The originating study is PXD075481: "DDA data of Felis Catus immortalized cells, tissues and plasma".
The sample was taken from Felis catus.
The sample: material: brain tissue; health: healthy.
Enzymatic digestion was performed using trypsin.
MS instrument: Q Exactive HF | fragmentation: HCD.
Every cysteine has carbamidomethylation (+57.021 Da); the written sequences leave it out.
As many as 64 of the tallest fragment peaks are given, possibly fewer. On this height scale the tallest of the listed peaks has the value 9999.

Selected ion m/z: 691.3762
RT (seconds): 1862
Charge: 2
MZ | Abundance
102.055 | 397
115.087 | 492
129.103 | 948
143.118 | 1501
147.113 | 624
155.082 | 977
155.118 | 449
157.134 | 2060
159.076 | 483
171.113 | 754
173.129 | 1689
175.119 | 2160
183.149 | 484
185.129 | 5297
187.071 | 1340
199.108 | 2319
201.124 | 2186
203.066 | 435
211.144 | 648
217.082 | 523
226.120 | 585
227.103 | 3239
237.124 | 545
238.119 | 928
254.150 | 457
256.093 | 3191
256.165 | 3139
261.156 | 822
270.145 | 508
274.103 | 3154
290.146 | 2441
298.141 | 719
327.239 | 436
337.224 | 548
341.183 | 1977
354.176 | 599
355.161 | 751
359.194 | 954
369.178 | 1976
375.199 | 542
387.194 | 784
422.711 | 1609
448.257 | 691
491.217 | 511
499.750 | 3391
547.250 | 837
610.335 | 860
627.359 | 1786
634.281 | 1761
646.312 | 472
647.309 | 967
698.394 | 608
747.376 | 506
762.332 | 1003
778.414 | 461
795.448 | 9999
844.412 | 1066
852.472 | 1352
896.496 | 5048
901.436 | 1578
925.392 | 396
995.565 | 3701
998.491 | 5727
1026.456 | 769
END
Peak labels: 795.45 y7, 896.50 y8, 995.57 y9, 256.09 b3-H2O, 274.10 b3, 175.12 y1, 369.18 b4-H2O, 627.36 y5, 187.07 b2, 610.34 y5-NH3, 698.39 y6, 354.18 int. PQQ, 270.15 int. TPA, 159.08 a2
First choice: ADSIVTPAPQQVR - near certain, 99%
Formula: C59H100N18O20
Calculated monoisotopic mass: 1380.7361 Da
Precursor error: +1.2 ppm
Explained intensity: 36%
Backbone bonds with an ion: 8 of 12
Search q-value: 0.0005
Source protein: Mitochondrial fission factor (MFF, A0ABI7ZZD6)
Position in protein: 170-182
Taxon: Felis catus
Observed mass: 1380.738 Da
Further peaks fit a co-eluting peptide: GTPEPGPLSAADDR (2+, m/z 691.82): 290.15 y2, 547.25 y5, 634.28 y6, 844.41 y8, 901.44 y9, 998.49 y10